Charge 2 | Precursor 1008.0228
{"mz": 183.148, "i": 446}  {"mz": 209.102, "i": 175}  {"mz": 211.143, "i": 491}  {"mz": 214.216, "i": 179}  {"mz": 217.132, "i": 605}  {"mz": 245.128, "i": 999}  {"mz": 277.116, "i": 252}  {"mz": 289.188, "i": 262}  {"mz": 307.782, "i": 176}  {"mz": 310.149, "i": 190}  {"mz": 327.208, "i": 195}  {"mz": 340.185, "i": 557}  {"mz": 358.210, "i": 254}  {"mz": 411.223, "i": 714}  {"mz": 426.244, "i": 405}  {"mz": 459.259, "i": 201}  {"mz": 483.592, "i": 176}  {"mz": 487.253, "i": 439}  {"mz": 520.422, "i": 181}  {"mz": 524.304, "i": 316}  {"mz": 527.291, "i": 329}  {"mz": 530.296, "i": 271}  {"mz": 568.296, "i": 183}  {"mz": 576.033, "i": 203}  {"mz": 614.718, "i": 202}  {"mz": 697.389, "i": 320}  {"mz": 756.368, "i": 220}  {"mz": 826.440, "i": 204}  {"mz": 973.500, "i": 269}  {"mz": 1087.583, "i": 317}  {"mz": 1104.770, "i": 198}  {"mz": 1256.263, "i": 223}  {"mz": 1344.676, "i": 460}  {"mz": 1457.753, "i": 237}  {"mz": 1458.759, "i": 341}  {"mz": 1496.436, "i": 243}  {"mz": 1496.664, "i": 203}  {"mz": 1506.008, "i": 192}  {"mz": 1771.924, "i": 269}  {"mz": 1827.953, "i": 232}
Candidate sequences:
- FPLEALEELFEGITHAAK	firm, 99%
Calculated mass: 2014.0411 Da
Mass error: -5.0 ppm
Explained intensity: 58%
Protein match: Thiamine-monophosphate kinase (thiL, A5FLT7)
Species: Flavobacterium johnsoniae
Neutral mass: 2014.031 Da
Fragment assignments: {"245.128": "b2", "411.223": "int. PLEA", "217.132": "a2", "340.185": "int. PLE", "1344.676": "y12", "487.253": "b4", "426.244": "y4", "1458.759": "y13 M+1", "527.291": "y5", "697.389": "y7", "524.304": "int. PLEAL", "973.500": "y9", "289.188": "y3", "358.210": "b3", "1457.753": "y13", "826.440": "y8", "459.259": "a4", "310.149": "int. THA"}

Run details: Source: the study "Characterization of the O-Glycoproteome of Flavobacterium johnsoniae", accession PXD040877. Material from Flavobacterium johnsoniae UW101 was analysed. Recorded for this sample: strain: UW101; material: soluble fraction; extract: SDS-PAGE gel bands, trypsin digest. The peptides come from proteins digested with trypsin. Which instrument? Orbitrap Fusion Lumos.